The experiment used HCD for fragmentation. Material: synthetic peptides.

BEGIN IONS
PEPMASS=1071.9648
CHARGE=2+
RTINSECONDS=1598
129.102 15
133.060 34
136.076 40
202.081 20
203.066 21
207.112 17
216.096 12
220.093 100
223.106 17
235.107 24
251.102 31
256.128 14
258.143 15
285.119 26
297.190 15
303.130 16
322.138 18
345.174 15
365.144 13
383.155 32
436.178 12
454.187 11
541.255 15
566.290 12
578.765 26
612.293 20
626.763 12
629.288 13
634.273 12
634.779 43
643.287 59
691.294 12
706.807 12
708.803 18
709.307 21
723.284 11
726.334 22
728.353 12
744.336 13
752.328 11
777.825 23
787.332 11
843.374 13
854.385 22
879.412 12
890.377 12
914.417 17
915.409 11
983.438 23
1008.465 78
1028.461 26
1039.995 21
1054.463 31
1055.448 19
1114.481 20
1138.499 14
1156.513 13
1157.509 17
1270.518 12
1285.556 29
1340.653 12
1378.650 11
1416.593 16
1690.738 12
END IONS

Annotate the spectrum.
ion	m/z
y1 +N	133.06
y2 +S	220.09
y3 +Y	383.16
y4 +A	454.19
b3 +GGT	216.10
b4 +S	303.13
b8	728.35
b9 +D	843.37
b10 +A	914.42
b11 +N	1028.46
b12 +Q	1156.51
b12(2+)	578.77
b13 +E	1285.56
b13(2+)	643.29
b14 +M	1416.59
b14(2+)	708.80
b15(2+) +S	752.33
y2-H2O	202.08
y2-NH3	203.07
y3-H2O	365.14
y4-H2O	436.18
y7-H2O	709.31
b4-H2O	285.12
b12-H2O	1138.50
b13-H2O(2+)	634.27
b13-NH3(2+)	634.78
b16-NH3(2+)	787.33
int(AY-CO)	207.11
int(YS-CO)	223.11
int(AY)	235.11
int(YS)	251.10
int(SPA)	256.13
int(KE)	258.14
int(PAK)	297.19
int(AYS)	322.14
int(SSVA)	345.17
int(PAKED)	541.26
int(PAKEDA)	612.29
Imm-Y	136.08
b12 13C	1157.51

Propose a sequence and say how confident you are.
GGTSPAKEDANQEMSSVAYSN [near certain]

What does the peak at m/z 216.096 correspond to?
That peak, m/z 216.096, is b3: the first 3 residues (GGT), charge 1+.